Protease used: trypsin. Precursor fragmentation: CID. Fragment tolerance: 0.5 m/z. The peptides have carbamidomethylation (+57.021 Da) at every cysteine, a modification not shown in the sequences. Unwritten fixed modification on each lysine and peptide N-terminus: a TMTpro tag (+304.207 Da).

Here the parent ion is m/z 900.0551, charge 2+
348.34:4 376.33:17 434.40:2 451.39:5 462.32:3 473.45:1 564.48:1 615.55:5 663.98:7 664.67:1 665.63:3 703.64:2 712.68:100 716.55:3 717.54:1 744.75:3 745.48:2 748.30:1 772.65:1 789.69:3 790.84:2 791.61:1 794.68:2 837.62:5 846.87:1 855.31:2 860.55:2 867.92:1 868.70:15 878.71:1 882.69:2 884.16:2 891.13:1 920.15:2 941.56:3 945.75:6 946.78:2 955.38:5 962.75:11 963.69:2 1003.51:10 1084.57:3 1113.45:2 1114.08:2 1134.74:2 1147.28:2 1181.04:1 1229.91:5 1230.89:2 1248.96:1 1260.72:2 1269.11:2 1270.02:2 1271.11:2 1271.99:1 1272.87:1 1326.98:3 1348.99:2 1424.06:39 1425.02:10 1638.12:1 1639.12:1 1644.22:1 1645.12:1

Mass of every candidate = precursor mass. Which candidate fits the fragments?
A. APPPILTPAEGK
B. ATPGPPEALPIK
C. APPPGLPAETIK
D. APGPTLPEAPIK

C
Count of matched b and y ions: 10 for A, 6 for B, 16 for C and 10 for D.

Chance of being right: 99%
Peak annotations: a1+ at 348.34 | b1+ at 376.33 | y1+ at 451.39 | y9++ at 615.55 | y10++ at 663.98 | y3+ at 665.63 | y11++ at 712.68 | b6+ at 837.62 | y6-NH3+ at 945.75 | y6-NH3+ 13C at 946.78 | y6+ at 962.75 | y6+ 13C at 963.69 | y9+ at 1229.91 | y9+ 13C at 1230.89 | y10+ at 1326.98 | b11+ at 1348.99 | y11+ at 1424.06 | y11+ 13C at 1425.02